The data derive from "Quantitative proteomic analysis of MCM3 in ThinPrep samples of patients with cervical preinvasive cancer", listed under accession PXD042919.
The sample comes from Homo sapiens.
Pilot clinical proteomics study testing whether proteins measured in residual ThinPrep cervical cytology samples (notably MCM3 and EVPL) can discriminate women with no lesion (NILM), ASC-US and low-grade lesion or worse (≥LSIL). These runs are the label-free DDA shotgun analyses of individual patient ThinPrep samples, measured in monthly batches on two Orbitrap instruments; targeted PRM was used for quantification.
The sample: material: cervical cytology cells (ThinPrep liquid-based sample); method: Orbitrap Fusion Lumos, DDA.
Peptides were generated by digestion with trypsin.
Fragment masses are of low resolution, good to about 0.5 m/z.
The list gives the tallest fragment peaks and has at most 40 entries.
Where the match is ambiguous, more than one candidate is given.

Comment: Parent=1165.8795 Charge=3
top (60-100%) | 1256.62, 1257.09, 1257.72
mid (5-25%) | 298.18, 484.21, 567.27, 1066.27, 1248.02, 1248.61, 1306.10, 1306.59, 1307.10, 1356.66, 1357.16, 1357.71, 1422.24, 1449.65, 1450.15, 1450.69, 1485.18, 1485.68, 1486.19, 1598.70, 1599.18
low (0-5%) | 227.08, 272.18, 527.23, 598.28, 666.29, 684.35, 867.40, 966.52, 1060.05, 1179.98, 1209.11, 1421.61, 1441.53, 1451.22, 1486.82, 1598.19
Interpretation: VSNPEAGETVPGGQAQTGASTESGRQEWSSTHPR
Estimated probability: 90%
Mods: none
Formula: C143H223N47O56
Precursor mass error: +3.4 ppm
Matched intensity: 31%
Protein: Cornulin (CRNN, Q9UBG3)
Neutral mass: 3494.617 Da
Specificity: one end was not made by the enzyme
Ion assignments: 272.18 = y2; 527.23 = b5; 598.28 = b6; 666.29 = y6-H2O; 684.35 = y6; 966.52 = b10-H2O; 1066.27 = y31(3+); 1179.98 = y22(2+); 1256.62 = y24(2+); 1306.10 = y25(2+); 1356.66 = y26(2+); 1421.61 = y27(2+); 1449.65 = y28(2+); 1485.68 = y29(2+); 1598.70 = y31(2+)